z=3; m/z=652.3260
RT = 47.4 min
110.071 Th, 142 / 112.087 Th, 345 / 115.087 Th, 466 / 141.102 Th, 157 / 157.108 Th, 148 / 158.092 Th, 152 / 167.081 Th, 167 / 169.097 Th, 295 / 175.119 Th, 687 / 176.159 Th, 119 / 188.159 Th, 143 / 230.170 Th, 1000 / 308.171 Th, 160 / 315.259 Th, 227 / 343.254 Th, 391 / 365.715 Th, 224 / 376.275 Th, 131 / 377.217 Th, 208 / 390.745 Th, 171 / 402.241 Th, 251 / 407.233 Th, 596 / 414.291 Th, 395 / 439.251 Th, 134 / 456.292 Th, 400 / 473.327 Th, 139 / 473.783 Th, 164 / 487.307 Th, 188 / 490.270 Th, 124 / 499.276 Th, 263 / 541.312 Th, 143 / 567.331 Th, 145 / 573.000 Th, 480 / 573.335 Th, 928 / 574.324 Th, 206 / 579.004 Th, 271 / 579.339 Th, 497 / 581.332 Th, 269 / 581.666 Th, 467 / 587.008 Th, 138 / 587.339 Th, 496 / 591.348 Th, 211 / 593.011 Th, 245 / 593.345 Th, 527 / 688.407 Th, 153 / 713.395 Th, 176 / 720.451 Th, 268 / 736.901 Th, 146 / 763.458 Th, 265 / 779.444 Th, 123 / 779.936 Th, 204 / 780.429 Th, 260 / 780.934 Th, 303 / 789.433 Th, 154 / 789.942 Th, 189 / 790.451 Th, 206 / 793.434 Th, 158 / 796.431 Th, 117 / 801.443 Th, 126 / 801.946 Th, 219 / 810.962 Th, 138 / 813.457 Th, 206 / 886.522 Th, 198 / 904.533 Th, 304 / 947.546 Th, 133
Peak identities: y(1) 175.119 | y(4) 456.292 | y(7)^2 390.745 | b(1) 343.254 | b(2) 414.291 | b(3) 574.324 | b(4)^2 365.715 | y(1)-18 157.108 | y(1)-17 158.092 | y(7)-17 763.458 | y(9)-98^2 473.783 | b(4)-17 713.395 | b(5)-98 813.457 | b(5)-98^2 407.233 | a(1) 315.259 | Imm-R-17 112.087 | cleaved tag 230.170
Shortlist: {"(tmt)-LAC(cam)RT(ph)PS(ph)PARPALR": "99%"}
Modifications: a TMT 6/10/11-plex tag on the N-terminus, carbamidomethylation on C3, phosphorylation on T5 and phosphorylation on S7
Theoretical neutral mass: 1953.9576 Da
Species: Homo sapiens
Precursor neutral mass: 1953.956 Da

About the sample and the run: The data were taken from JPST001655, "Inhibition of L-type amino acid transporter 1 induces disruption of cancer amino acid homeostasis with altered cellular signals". The sample was obtained from Homo sapiens. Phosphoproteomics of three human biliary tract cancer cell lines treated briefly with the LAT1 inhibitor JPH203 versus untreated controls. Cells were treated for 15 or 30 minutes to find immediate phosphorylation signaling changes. Recorded for this sample: material: biliary tract cancer cells; strain: KKU-213; time: 30 min; extract: Fe(III)-IMAC phosphopeptide enrichment. The peptides come from proteins digested with trypsin. The measurements were made on Q Exactive.